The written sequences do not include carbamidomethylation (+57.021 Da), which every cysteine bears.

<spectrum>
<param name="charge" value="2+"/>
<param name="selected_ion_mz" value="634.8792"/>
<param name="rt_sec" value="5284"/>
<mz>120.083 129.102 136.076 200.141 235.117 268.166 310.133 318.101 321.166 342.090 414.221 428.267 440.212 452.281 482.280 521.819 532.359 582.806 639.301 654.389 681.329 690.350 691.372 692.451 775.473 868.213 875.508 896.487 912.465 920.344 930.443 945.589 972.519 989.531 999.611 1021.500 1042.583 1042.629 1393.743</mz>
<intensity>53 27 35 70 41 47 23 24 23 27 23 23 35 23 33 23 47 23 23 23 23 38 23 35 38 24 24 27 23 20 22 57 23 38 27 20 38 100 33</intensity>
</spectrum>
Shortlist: unknown
Precursor neutral mass: 1267.744 Da

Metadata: Sample: Homo sapiens. Recorded for this sample: strain: MDA-MB-231; material: isolated autophagosomes. enzyme=trypsin. Instrument used: LTQ Orbitrap Velos.